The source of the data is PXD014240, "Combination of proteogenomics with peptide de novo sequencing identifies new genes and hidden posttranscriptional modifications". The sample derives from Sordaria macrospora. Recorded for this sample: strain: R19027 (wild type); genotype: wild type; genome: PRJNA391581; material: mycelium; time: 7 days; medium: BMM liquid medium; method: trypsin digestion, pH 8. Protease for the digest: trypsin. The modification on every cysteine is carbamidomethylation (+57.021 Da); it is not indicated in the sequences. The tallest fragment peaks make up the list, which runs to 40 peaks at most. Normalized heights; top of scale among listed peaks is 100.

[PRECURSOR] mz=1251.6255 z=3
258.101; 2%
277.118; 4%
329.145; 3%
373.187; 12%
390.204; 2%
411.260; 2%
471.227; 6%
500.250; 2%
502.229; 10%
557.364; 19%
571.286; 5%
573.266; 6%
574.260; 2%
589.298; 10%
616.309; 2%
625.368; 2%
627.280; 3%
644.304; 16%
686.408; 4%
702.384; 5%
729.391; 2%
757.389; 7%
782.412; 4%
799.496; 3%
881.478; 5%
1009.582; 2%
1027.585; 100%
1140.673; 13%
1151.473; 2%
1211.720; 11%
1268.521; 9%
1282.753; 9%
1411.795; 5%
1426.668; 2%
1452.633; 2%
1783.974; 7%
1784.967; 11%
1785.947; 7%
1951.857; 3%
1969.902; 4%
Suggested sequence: EFIQAIGSCGSYLDGGTNVPFQEAAIPMLEPTLVK, high, 90%
Molecular formula: C168H262N40O53S2; Matched intensity: 84%; Backbone bonds with an ion: 14 of 34; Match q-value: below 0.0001; Observed mass: 3751.855 Da; Order not shown by the fragments: E1-F2, Q4-A5, G7-L13, D14-V19, P20-Q22, P27-M28, P31-K35
Identified fragments:
258.101; 2% "none"
277.118; 4% "b2"
329.145; 3% "QEA internal"
373.187; 12% "PFQ internal"
390.204; 2% "b3"
411.260; 2% "PTLV internal"
471.227; 6% "PMLE internal"
500.250; 2% "b4-H2O"
502.229; 10% "PFQE internal"
557.364; 19% "y5"
571.286; 5% "b5-H2O"
573.266; 6% "PFQEA internal"
574.260; 2% "none"
589.298; 10% "b5"
616.309; 2% "none"
625.368; 2% "none"
627.280; 3% "none"
644.304; 16% "PFQEAA internal"
686.408; 4% "y6"
702.384; 5% "b6"
729.391; 2% "none"
757.389; 7% "none"
782.412; 4% "none"
799.496; 3% "y7"
881.478; 5% "none"
1009.582; 2% "y9-H2O"
1027.585; 100% "y9"
1140.673; 13% "y10"
1151.473; 2% "none"
1211.720; 11% "y11"
1268.521; 9% "none"
1282.753; 9% "y12"
1411.795; 5% "y13"
1426.668; 2% "b13"
1452.633; 2% "none"
1783.974; 7% "y16"
1784.967; 11% "y16 isotope"
1785.947; 7% "none"
1951.857; 3% "none"
1969.902; 4% "b19"